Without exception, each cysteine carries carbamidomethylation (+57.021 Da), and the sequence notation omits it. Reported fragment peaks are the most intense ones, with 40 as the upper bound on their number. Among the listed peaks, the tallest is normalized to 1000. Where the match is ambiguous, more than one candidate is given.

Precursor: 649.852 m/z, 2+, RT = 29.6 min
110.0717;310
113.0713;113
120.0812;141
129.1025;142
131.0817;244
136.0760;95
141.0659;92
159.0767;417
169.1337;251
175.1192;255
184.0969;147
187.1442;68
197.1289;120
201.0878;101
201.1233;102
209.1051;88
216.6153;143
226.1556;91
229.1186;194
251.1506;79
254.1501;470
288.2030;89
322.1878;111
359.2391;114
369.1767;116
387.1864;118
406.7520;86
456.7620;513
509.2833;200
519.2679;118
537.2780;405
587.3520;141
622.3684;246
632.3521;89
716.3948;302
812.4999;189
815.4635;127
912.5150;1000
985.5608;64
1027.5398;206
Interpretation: GTLDPVEK(+100.02)ALR
How sure: 99%
Elemental formula: C56H95N15O20; Calculated monoisotopic mass: 1297.6878 Da; Matched intensity: 62%; Cleavages seen: 9 of 10; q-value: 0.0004; Source protein: Heat shock cognate 71 kDa protein (Hspa8, P63017); Protein positions: 312-322; Protein's organism: Mus musculus
Fragment annotation: 175.12 = y1 +R, 288.20 = y2 +L, 359.24 = y3 +A, 587.35 = y4 +K(+100.02), 716.39 = y5 +E, 815.46 = y6 +V, 912.52 = y7 +P, 456.76 = y7²⁺, 1027.54 = y8 +D, 159.08 = b2 +GT, 387.19 = b4 +LD, 141.07 = b2-H2O, 254.15 = b3-H2O, 369.18 = b4-H2O, 131.08 = a2, 169.13 = int PV-CO, 197.13 = int PV, 201.12 = int LD-CO, 229.12 = int LD

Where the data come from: Biological source: Mus musculus. Conditions of this sample: strain: C57BL/6; material: brain tissue; treatment: sham (saline injection); time: 3 days after surgery; extract: succinyllysine-enriched peptides. Cleaved with trypsin. The mass spectrometer used was Q Exactive HF, with HCD as the fragmentation method.